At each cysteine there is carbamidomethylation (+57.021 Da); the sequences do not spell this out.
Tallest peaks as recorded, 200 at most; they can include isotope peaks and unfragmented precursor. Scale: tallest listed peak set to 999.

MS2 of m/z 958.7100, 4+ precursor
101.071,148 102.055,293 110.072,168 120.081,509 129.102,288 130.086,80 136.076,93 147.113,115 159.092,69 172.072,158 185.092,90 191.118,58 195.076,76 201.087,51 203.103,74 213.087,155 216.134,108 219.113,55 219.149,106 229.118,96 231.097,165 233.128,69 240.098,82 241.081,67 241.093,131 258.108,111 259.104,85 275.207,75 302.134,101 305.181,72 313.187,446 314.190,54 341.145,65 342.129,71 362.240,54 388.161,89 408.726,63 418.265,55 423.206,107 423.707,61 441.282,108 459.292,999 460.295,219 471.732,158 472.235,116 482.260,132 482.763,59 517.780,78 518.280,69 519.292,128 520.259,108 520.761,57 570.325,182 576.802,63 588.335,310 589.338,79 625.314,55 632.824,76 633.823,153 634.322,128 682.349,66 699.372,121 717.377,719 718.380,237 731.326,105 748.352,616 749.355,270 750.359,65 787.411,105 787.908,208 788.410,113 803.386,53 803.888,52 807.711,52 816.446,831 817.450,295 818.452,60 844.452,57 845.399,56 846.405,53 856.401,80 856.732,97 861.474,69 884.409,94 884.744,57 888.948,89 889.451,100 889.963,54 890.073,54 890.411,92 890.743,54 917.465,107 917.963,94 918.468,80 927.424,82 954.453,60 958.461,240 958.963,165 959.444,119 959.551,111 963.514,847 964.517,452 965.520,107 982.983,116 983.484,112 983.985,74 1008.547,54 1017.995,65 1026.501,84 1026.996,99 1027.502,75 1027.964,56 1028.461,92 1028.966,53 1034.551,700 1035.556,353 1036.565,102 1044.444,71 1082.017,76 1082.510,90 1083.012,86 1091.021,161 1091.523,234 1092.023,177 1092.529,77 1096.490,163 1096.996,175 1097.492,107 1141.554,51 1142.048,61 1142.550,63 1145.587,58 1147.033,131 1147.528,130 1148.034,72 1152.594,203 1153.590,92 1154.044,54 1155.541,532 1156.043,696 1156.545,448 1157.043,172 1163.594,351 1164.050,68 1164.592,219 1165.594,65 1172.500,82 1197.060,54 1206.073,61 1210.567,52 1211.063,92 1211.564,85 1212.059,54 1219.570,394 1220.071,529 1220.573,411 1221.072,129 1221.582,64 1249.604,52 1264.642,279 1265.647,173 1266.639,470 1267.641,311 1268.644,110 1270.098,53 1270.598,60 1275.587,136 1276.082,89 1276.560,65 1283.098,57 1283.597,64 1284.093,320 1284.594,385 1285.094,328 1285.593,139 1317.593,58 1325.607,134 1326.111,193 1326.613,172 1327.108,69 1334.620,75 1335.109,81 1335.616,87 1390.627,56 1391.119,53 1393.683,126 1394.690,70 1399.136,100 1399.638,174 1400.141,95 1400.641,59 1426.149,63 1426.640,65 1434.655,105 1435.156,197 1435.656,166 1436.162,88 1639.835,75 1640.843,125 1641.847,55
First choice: NGSFWRPPPLNPYLHGMSEEQETEAFVEEPSKK isolated at M+1 (confidence 0.90)
Modified residues: none
Calculated monoisotopic mass: 3829.8046 Da
Cleavages seen: 28 of 32
Species: Homo sapiens
Observed mass: 3830.811 Da (M+1 peak)
Order not fixed by the main ion series: N1-G2, F4-R6, Y13-L14
Assignments:
101.071: Q immonium
102.055: E immonium
110.072: H immonium
120.081: F immonium
129.102: y1-H2O+
130.086: y1-NH3+
136.076: Y immonium
147.113: y1+
159.092: W immonium
172.072: b2+
185.092: int. PS
191.118: int. AF-CO
201.087: int. EA
203.103: int. ET-CO
213.087: int. ET-H2O
216.134: int. SK
219.113: int. AF
229.118: int. VE
231.097: int. ET
240.098: int. EQ-H2O
241.093: b3-H2O+
258.108: int. EQ
259.104: b3+
275.207: y2+
302.134: int. TEA
313.187: int. PSK
314.190: int. PSK isotope
362.240: y3+
388.161: b4-H2O+
408.726: y7++
423.206: b7++
423.707: b7++ isotope
441.282: y4-H2O+
459.292: y4+
460.295: y4+ isotope
471.732: b8++
472.235: b8++ isotope
482.260: y8++
482.763: y8++ isotope
517.780: y9++
518.280: y9++ isotope
519.292: int. PPPLN
520.259: b9++
520.761: b9++ isotope
570.325: y5-H2O+
576.802: b10++
588.335: y5+
589.338: y5+ isotope
625.314: b11-NH3++
632.824: y11++
633.823: b11++
634.322: b11++ isotope
682.349: b12++
699.372: y6-H2O+
717.377: y6+
718.380: y6+ isotope
731.326: y19+++
748.352: b6+
749.355: b6+ isotope
750.359: b6+ 2nd isotope
816.446: y7+
817.450: y7+ isotope
818.452: y7+ 2nd isotope
845.399: b7+
846.405: b7+ isotope
856.401: b22+++
856.732: b22+++ isotope
888.948: b15++
889.451: b15++ isotope
890.073: b23+++
890.411: b23+++ isotope
890.743: b23+++ 2nd isotope
917.465: b16++
917.963: b16++ isotope
918.468: b16++ 2nd isotope
958.461: precursor++++
963.514: y8+
964.517: y8+ isotope
965.520: y8+ 2nd isotope
982.983: b17++
983.484: b17++ isotope
983.985: b17++ 2nd isotope
1026.501: b18++
1026.996: b18++ isotope
1027.502: b18++ 2nd isotope
1027.964: y18++
1028.461: y18++ isotope
1028.966: y18++ 2nd isotope
1034.551: y9+
1035.556: y9+ isotope
1036.565: y9+ 2nd isotope
1082.017: b19-H2O++
1082.510: b19-H2O++ isotope
1083.012: b19-H2O++ 2nd isotope
1091.021: b19++
1091.523: b19++ isotope
1092.023: b19++ 2nd isotope
1092.529: b19++ 3rd isotope
1096.490: y19++
1096.996: y19++ isotope
1097.492: y19++ 2nd isotope
1145.587: y10-H2O+
1147.033: b20-NH3++
1147.528: b20-NH3++ isotope
1148.034: b20-NH3++ 2nd isotope
1152.594: b10+
1153.590: b10+ isotope
1155.541: b20++
1156.043: b20++ isotope
1156.545: b20++ 2nd isotope
1157.043: b20++ 3rd isotope
1163.594: y10+
1164.592: y10+ isotope
1165.594: y10+ 2nd isotope
1210.567: b21-H2O++
1211.063: b21-NH3++
1211.564: b21-NH3++ isotope
1212.059: b21-NH3++ 2nd isotope
1219.570: b21++
1220.071: b21++ isotope
1220.573: b21++ 2nd isotope
1221.072: b21++ 3rd isotope
1249.604: b11-NH3+
1264.642: y11+
1265.647: y11+ isotope
1266.639: b11+
1267.641: b11+ isotope
1268.644: b11+ 2nd isotope
1275.587: b22-NH3++
1276.082: b22-NH3++ isotope
1283.098: y22++
1283.597: y22++ isotope
1284.093: b22++
1284.594: b22++ isotope
1285.094: b22++ 2nd isotope
1285.593: b22++ 3rd isotope
1325.607: b23-H2O++
1326.111: b23-H2O++ isotope
1326.613: b23-H2O++ 2nd isotope
1327.108: b23-H2O++ 3rd isotope
1334.620: b23++
1390.627: b24-NH3++
1391.119: b24-NH3++ isotope
1393.683: y12+
1394.690: y12+ isotope
1399.136: b24++
1399.638: b24++ isotope
1400.141: b24++ 2nd isotope
1400.641: b24++ 3rd isotope
1426.149: b25-NH3++
1426.640: b25-NH3++ isotope
1434.655: b25++
1435.156: b25++ isotope
1435.656: b25++ 2nd isotope
1436.162: b25++ 3rd isotope
1639.835: b14+
1640.843: b14+ isotope
1641.847: b14+ 2nd isotope

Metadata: In terms of species, the sample is from Homo sapiens. The protein sample was treated with trypsin for digestion. Fragmentation by HCD.